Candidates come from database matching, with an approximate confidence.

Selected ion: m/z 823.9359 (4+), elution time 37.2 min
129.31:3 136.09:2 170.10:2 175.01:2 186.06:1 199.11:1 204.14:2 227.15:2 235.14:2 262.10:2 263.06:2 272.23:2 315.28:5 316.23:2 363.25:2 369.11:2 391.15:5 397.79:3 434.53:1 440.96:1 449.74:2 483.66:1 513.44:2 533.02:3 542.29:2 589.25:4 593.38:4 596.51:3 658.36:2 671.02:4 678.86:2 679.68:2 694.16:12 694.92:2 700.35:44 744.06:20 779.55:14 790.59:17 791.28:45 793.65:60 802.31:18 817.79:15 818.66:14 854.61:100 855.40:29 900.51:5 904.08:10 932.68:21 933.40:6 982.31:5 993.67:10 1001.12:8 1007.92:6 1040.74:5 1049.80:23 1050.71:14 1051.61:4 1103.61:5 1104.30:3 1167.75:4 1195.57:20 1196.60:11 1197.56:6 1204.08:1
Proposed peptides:
1) ASRPLSASQPSLPHGVPAPSPAASARPASSSTPR [0.90]
PTMs: none | Calculated mass: 3291.7072 Da | Precursor mass error: +2.2 ppm | Matched intensity: 60% | Bonds covered: 8 of 33 | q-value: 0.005 | Source protein: Potassium/sodium hyperpolarization-activated cyclic nucleotide-gated channel 2 (Hcn2, O88703) | Neutral mass: 3291.714 Da | Order not shown by the fragments: A1-R3, P4-L12, P17-A25, P27-R34
Peak assignments: 315.28: b_3; 694.16: y_22-H2O³⁺; 700.35: y_22³⁺; 744.06: b_15²⁺; 779.55: b_25³⁺; 793.65: b_16²⁺; 802.31: y_8; 854.61: y_18²⁺; 904.08: y_19²⁺; 932.68: y_20²⁺; 993.67: y_31³⁺; 1001.12: y_21²⁺; 1049.80: y_22²⁺; 1195.57: b_12; 1196.60: b_12+i

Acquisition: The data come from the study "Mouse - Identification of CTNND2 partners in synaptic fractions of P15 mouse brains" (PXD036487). The biological source of the sample is Mus musculus. Sample details: strain: Swiss; material: brain synaptic membrane fraction; time: postnatal day 15. Proteins were subjected to digestion with trypsin. Instrument and fragmentation method: Orbitrap Fusion, HCD. Fragment m/z values are accurate only to about 0.5.